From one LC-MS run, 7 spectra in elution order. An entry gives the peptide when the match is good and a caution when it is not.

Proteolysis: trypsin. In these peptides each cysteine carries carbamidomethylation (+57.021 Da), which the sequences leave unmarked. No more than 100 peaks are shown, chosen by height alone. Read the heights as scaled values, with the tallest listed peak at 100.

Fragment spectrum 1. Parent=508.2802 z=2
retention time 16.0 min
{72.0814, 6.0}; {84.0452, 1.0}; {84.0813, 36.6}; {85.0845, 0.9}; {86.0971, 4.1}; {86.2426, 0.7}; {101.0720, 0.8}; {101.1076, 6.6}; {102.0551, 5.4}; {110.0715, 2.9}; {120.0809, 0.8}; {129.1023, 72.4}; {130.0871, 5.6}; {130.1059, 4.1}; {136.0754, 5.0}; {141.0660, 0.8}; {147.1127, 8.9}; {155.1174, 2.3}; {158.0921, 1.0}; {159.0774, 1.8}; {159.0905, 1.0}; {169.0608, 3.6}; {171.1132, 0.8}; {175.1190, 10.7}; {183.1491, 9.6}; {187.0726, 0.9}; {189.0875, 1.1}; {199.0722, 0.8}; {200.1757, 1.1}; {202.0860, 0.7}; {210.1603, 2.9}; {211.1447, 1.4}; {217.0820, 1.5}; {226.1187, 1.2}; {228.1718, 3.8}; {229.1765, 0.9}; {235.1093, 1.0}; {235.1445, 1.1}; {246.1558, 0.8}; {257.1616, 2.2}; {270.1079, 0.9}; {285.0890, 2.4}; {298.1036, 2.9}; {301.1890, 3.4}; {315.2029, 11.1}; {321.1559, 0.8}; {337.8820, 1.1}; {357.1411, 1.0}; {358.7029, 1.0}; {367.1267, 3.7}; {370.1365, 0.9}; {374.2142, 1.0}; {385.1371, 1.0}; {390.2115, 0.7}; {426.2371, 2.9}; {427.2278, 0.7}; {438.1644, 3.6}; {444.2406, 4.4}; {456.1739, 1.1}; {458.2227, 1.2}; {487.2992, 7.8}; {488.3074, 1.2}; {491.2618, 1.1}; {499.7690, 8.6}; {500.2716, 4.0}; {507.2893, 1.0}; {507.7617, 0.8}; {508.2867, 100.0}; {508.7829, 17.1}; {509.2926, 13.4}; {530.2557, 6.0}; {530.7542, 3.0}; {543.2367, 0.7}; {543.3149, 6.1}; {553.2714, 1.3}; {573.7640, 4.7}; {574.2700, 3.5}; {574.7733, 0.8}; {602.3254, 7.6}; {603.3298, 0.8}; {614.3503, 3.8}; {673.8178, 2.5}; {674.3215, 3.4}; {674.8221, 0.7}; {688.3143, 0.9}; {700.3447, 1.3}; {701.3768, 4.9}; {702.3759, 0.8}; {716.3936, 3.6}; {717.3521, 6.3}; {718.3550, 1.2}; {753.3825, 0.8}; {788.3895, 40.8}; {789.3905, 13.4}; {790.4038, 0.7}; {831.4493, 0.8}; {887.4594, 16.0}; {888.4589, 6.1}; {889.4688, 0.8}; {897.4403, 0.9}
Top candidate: KVADDIQAR
Certainty: 0.99
Monoisotopic mass: 1014.5458 Da; Measured neutral mass: 1014.546 Da; Residues whose order the peaks leave open: none
Labelled peaks: 72.0814: immonium V, 84.0452: immonium Q-NH3, 84.0813: immonium K-NH3, 85.0845: immonium K-NH3 M+1, 86.0971: immonium L/I, 101.0720: immonium Q, 101.1076: a(1), 158.0921: y(1)-NH3, 175.1190: y(1), 200.1757: a(2), 210.1603: b(2)-H2O, 211.1447: b(2)-NH3, 228.1718: b(2), 229.1765: b(2) M+1, 246.1558: y(2), 374.2142: y(3), 487.2992: y(4), 488.3074: y(4) M+1, 499.7690: precursor-NH3 2+, 500.2716: precursor-NH3 2+ M+1, 602.3254: y(5), 603.3298: y(5) M+1, 717.3521: y(6), 718.3550: y(6) M+1, 753.3825: b(7)-NH3, 788.3895: y(7), 789.3905: y(7) M+1, 887.4594: y(8), 888.4589: y(8) M+1, 889.4688: y(8) M+2

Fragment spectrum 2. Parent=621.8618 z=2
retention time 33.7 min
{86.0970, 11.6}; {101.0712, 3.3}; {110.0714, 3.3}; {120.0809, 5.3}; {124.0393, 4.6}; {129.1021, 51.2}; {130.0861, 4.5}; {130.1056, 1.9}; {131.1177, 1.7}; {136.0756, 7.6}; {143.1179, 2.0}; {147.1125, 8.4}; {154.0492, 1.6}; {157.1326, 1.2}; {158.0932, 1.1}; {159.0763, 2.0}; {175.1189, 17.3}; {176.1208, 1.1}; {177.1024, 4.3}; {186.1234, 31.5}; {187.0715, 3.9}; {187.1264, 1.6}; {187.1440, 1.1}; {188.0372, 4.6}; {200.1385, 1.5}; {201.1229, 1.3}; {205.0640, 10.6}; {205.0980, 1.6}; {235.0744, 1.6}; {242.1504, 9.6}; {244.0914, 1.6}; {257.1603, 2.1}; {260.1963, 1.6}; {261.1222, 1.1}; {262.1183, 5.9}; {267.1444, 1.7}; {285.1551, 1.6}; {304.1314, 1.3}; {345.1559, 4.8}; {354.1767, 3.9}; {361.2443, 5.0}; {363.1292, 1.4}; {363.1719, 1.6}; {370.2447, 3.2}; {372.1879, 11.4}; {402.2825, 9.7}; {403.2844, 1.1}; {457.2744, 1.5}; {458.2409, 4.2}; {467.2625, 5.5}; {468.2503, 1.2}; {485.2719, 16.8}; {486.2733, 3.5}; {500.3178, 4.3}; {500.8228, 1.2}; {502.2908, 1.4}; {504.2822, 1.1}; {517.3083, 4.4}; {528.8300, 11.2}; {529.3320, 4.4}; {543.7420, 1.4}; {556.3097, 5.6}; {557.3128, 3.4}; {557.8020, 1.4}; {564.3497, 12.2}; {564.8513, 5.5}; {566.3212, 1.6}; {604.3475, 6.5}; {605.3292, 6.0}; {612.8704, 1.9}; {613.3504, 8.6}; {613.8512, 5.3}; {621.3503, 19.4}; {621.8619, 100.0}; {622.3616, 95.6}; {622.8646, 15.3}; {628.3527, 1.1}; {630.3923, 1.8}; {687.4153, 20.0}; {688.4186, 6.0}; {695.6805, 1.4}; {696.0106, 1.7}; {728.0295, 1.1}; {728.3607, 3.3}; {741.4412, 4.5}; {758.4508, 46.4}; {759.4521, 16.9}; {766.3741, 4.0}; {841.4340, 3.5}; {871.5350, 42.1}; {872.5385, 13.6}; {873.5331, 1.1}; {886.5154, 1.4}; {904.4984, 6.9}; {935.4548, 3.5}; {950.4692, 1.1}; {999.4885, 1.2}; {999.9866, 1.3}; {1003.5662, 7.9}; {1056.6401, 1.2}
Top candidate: DAGKIAGLDVKR
Certainty: 0.99
Monoisotopic mass: 1241.7092 Da; Measured neutral mass: 1241.709 Da; Residues whose order the peaks leave open: V10-K11
Labelled peaks: 86.0970: immonium L/I, 158.0932: y(1)-NH3, 159.0763: a(2), 175.1189: y(1), 176.1208: y(1) M+1, 186.1234: int(GK), 187.0715: b(2), 187.1264: int(GK) M+1, 242.1504: int(IAG), 244.0914: b(3), 257.1603: int(AGK), 354.1767: b(4)-H2O, 370.2447: int(AGKI), 372.1879: b(4), 402.2825: y(3), 403.2844: y(3) M+1, 457.2744: a(5), 467.2625: b(5)-H2O, 485.2719: b(5), 486.2733: b(5) M+1, 500.3178: y(9) 2+, 500.8228: y(9) 2+ M+1, 517.3083: y(4), 528.8300: y(10) 2+, 529.3320: y(10) 2+ M+1, 556.3097: b(6), 557.3128: b(6) M+1, 564.3497: y(11) 2+, 564.8513: y(11) 2+ M+1, 613.3504: precursor-NH3 2+, 613.8512: precursor-NH3 2+ M+1, 621.8619: precursor 2+, 622.3616: precursor 2+ M+1, 622.8646: precursor 2+ M+2, 630.3923: y(5), 687.4153: y(6), 688.4186: y(6) M+1, 758.4508: y(7), 759.4521: y(7) M+1, 841.4340: b(9), 871.5350: y(8), 872.5385: y(8) M+1

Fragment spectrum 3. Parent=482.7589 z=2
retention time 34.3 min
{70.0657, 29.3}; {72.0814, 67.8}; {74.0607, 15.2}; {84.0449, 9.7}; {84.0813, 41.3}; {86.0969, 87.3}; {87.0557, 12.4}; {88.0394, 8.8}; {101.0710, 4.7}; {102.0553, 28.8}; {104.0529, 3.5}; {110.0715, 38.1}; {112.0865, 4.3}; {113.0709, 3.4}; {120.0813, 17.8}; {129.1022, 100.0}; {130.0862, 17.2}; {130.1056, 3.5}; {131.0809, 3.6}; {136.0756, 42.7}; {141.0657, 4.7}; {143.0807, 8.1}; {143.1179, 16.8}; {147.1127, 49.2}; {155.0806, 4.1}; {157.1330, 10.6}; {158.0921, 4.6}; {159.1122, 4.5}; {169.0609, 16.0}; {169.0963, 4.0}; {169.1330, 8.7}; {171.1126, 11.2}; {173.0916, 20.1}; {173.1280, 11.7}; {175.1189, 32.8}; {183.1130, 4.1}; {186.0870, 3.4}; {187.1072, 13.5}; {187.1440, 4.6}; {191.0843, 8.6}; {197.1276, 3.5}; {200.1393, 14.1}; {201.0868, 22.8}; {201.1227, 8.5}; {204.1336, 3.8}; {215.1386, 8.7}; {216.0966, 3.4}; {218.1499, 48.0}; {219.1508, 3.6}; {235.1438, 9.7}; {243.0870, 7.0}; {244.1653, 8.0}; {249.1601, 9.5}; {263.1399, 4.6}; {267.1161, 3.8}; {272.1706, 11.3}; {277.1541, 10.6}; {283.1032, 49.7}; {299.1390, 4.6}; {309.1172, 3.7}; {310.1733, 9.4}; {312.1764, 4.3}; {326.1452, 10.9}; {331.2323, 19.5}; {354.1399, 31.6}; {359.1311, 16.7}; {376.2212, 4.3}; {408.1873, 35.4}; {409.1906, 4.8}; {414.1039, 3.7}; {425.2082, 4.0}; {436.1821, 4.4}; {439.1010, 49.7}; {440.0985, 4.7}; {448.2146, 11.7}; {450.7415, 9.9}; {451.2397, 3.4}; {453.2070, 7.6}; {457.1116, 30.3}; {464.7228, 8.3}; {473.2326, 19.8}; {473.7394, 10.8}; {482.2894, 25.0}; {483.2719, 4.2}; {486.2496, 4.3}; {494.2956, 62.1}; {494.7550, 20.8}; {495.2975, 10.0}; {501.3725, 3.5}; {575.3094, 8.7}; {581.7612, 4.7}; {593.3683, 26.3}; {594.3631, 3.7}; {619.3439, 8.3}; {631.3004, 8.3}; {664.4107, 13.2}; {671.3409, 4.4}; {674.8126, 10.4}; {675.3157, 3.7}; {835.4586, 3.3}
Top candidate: EGNAVYLAK
Certainty: 0.99
Monoisotopic mass: 963.5025 Da; Measured neutral mass: 963.503 Da; Residues whose order the peaks leave open: G2-N3
Labelled peaks: 72.0814: immonium V, 84.0449: immonium E-H2O, 84.0813: immonium K-NH3, 86.0969: immonium L/I, 87.0557: immonium N, 102.0553: a(1), 129.1022: y(1)-H2O, 130.0862: y(1)-NH3, 130.1056: y(1)-H2O M+1, 136.0756: immonium Y, 147.1127: y(1), 169.0609: b(2)-H2O, 200.1393: y(2)-H2O, 201.1227: y(2)-NH3, 218.1499: y(2), 219.1508: y(2) M+1, 283.1032: b(3)-H2O, 331.2323: y(3), 354.1399: b(4)-H2O, 376.2212: int(VYL), 453.2070: b(5)-H2O, 494.2956: y(4), 495.2975: y(4) M+1, 593.3683: y(5), 664.4107: y(6), 835.4586: y(8)

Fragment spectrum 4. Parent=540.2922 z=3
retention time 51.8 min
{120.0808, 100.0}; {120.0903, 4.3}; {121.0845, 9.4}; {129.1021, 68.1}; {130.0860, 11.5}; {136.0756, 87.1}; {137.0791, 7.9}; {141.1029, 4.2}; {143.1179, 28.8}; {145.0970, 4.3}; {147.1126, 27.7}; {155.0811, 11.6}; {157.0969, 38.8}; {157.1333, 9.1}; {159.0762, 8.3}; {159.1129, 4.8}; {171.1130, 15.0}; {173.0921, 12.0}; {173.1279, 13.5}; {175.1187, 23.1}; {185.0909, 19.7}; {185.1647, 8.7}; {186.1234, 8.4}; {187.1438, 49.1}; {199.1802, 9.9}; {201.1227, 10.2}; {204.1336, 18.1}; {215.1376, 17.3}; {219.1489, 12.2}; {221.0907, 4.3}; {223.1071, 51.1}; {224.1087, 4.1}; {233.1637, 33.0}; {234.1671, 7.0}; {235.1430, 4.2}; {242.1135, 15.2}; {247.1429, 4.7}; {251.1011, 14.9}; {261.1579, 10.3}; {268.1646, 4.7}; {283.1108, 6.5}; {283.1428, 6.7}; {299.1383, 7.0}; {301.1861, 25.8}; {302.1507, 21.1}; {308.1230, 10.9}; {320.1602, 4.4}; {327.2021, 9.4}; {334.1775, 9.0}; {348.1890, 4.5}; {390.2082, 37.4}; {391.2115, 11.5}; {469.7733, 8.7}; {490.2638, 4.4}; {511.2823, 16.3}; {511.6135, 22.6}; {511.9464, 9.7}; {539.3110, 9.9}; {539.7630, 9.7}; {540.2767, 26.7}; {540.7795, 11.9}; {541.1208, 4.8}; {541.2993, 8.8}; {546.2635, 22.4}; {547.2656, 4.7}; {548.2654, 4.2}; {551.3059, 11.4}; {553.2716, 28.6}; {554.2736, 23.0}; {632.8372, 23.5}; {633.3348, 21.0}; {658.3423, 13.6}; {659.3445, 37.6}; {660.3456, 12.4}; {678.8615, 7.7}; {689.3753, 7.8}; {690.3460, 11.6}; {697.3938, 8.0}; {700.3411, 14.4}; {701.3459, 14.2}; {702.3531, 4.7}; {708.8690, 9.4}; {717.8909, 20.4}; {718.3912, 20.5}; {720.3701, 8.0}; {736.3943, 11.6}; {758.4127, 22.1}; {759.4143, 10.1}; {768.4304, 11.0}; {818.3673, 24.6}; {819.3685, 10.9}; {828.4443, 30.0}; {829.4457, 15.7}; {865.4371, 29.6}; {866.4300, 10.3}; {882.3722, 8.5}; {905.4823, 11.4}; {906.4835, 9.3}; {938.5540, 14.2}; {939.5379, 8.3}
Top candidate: SPGIYYGIAHDKLGK
Certainty: 0.99
Monoisotopic mass: 1617.8515 Da; Measured neutral mass: 1617.855 Da; Residues whose order the peaks leave open: G7-I8, H10-K12
Labelled peaks: 129.1021: y(1)-H2O, 130.0860: y(1)-NH3, 136.0756: immonium Y, 137.0791: immonium Y M+1, 147.1126: y(1), 157.0969: a(2), 159.1129: y(3) 2+, 185.0909: b(2), 186.1234: y(2)-H2O, 204.1336: y(2), 242.1135: b(3), 268.1646: int(PGI), 334.1775: int(GIY), 469.7733: y(9) 2+, 511.2823: y(14) 3+, 511.6135: y(14) 3+ M+1, 511.9464: y(14) 3+ M+2, 551.3059: y(10) 2+, 632.8372: y(11) 2+, 633.3348: y(11) 2+ M+1, 689.3753: y(12) 2+, 697.3938: y(6), 717.8909: y(13) 2+, 718.3912: y(13) 2+ M+1, 768.4304: y(7)

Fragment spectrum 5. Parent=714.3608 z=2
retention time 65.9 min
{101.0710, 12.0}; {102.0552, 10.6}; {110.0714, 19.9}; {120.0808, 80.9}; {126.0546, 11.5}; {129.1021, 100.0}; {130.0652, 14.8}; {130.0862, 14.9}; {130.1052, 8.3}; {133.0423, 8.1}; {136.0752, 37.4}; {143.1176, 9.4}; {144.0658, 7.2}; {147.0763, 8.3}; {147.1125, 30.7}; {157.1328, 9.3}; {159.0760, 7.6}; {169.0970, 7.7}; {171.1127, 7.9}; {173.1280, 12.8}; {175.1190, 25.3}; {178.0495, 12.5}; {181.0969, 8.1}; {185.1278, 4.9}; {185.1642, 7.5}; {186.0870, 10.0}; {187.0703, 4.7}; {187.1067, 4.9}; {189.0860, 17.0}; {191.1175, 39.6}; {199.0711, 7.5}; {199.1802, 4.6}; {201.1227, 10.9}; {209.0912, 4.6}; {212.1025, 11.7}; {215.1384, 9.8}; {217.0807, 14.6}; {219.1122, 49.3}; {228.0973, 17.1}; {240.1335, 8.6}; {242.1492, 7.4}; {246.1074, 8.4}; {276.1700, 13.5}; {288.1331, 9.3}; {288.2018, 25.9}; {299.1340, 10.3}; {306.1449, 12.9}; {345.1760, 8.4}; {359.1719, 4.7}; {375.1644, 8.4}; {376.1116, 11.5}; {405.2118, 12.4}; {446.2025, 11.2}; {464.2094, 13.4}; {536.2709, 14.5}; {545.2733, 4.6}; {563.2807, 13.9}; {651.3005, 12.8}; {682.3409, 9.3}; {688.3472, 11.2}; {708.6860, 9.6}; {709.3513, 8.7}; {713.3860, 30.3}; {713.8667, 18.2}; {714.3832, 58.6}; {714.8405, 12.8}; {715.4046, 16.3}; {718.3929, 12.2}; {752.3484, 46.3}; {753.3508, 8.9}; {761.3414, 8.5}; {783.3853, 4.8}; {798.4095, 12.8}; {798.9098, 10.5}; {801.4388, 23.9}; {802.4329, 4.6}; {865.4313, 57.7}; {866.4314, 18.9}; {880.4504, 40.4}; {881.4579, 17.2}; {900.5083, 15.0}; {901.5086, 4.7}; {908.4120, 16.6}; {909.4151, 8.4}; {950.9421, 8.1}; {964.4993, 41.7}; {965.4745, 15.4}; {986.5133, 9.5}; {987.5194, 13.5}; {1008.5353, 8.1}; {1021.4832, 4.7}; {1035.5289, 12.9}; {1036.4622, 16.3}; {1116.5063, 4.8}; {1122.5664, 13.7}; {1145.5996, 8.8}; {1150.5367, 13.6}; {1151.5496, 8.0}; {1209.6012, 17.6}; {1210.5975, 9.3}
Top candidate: FASSAVITDEM[Oxidation]IK
Certainty: 0.99
Monoisotopic mass: 1426.7014 Da; Measured neutral mass: 1426.707 Da; Residues whose order the peaks leave open: F1-A2, M11-I12
Labelled peaks: 102.0552: immonium E, 120.0808: immonium F, 129.1021: y(1)-H2O, 130.0862: y(1)-NH3, 130.1052: y(1)-H2O M+1, 147.1125: y(1), 191.1175: a(2), 219.1122: b(2), 228.0973: int(ASS-H2O), 246.1074: int(ASS), 288.1331: b(3)-H2O, 306.1449: b(3), 345.1760: int(SSAV), 375.1644: b(4)-H2O, 446.2025: b(5)-H2O, 464.2094: b(5), 536.2709: y(4), 545.2733: b(6)-H2O, 563.2807: b(6), 651.3005: y(5), 688.3472: y(6)-CH4SO, 752.3484: y(6), 753.3508: y(6) M+1, 801.4388: y(7)-CH4SO, 865.4313: y(7), 866.4314: y(7) M+1, 964.4993: y(8), 1021.4832: b(10), 1035.5289: y(9), 1122.5664: y(10), 1145.5996: y(11)-CH4SO, 1209.6012: y(11), 1210.5975: y(11) M+1

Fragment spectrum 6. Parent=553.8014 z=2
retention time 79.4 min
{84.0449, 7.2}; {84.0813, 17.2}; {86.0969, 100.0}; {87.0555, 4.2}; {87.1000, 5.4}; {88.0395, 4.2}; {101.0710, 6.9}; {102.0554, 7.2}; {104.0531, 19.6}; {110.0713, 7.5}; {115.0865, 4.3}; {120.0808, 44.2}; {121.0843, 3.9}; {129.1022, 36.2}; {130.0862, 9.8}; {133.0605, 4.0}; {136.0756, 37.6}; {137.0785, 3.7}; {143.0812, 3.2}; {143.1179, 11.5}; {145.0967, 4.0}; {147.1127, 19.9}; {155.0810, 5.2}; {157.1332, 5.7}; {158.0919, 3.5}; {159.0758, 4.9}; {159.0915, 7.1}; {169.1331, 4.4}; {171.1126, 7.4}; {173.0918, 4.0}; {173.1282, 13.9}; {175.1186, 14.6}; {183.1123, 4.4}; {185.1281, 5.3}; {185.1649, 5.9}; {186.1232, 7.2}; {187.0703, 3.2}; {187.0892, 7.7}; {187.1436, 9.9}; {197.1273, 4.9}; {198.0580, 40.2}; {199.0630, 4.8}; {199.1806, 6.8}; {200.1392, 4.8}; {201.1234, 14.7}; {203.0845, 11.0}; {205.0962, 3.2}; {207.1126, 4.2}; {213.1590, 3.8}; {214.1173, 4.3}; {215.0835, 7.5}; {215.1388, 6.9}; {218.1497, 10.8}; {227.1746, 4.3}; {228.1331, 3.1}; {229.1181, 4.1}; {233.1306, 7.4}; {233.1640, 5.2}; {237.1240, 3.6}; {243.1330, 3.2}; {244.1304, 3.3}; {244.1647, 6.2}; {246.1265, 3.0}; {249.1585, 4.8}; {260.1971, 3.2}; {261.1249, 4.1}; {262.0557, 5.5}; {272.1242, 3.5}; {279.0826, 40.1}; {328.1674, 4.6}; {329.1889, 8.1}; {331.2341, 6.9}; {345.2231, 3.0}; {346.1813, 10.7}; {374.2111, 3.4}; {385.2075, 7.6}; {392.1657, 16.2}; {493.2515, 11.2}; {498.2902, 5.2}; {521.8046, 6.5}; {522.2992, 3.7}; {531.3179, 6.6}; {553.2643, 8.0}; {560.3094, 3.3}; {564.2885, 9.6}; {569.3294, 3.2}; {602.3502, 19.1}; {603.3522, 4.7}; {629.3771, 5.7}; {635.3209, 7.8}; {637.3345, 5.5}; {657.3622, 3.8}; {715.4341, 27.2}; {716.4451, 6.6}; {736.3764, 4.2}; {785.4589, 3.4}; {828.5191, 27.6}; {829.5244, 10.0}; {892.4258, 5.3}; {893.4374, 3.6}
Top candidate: MM[Oxidation]LLAAELAK
Certainty: 0.40
Alternatives: MM[Oxidation]ILAAELAK - 0.40; M[Oxidation]MLLAAELAK - 0.15
Measured neutral mass: 1105.588 Da
Labelled peaks under the best match: 84.0449: immonium E-H2O, 84.0813: immonium K-NH3, 86.0969: immonium L/I, 87.1000: immonium L/I M+1, 102.0554: immonium E, 104.0531: immonium M, 129.1022: y(1)-H2O, 130.0862: y(1)-NH3, 147.1127: y(1), 200.1392: y(2)-H2O, 201.1234: y(2)-NH3, 215.0835: b(2)-CH4SO, 218.1497: y(2), 272.1242: int(AAE), 279.0826: b(2), 328.1674: b(3)-CH4SO, 331.2341: y(3), 374.2111: int(M[Oxidation]LL), 385.2075: int(LAAE), 392.1657: b(3), 521.8046: precursor-CH4SO 2+, 531.3179: y(5), 602.3502: y(6), 603.3522: y(6) M+1, 715.4341: y(7), 828.5191: y(8), 829.5244: y(8) M+1

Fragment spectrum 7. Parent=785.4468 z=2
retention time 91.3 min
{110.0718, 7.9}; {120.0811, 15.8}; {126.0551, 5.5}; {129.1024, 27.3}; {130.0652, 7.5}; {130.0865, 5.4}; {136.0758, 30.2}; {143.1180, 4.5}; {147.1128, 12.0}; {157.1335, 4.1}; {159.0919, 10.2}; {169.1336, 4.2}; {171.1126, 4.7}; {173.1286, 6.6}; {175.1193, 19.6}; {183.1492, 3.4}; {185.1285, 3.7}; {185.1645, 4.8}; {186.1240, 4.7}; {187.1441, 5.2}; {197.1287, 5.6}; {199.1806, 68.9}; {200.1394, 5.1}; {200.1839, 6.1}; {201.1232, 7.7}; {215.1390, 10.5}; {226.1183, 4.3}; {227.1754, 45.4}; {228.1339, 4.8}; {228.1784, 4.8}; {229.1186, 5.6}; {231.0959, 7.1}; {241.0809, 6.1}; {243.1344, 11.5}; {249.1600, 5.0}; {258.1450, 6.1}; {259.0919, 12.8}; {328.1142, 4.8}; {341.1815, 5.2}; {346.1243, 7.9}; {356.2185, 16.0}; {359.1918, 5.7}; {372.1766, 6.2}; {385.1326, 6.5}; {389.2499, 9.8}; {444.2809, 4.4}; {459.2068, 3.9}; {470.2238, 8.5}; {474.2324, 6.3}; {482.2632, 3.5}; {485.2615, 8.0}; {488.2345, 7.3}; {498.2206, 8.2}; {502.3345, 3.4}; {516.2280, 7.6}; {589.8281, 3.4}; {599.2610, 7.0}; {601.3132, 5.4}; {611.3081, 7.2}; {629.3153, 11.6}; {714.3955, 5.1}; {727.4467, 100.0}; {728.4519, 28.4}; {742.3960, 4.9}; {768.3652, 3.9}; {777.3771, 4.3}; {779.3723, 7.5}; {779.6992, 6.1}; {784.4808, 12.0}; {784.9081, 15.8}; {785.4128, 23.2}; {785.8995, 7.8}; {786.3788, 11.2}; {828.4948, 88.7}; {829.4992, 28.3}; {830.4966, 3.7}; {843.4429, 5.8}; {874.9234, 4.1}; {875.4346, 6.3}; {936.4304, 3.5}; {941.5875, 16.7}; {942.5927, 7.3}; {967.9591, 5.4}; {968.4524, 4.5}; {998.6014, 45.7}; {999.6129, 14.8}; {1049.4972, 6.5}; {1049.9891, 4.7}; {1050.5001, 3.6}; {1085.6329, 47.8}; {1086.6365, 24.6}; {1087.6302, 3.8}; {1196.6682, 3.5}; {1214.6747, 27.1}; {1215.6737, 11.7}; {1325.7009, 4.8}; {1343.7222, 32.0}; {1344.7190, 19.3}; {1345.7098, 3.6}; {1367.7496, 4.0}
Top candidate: ELLDTVTAPQKNLK
Certainty: 0.90
Alternatives: ELLDTVATPQKNLK - 0.10
Monoisotopic mass: 1568.8774 Da; Source protein: Pigment epithelium-derived factor (SERPINF1, P36955); Residues: 124-137; Measured neutral mass: 1568.879 Da; Residues whose order the peaks leave open: E1-L2, D4-T5, V6-A8, P9-Q10, K11-L13
Labelled peaks under the best match: 129.1024: y(1)-H2O, 130.0865: y(1)-NH3, 147.1128: y(1), 215.1390: a(2), 243.1344: b(2), 356.2185: b(3), 502.3345: y(4), 589.8281: b(11)-H2O 2+, 727.4467: y(6), 728.4519: y(6) M+1, 843.4429: b(8), 998.6014: y(9), 999.6129: y(9) M+1, 1214.6747: y(11), 1215.6737: y(11) M+1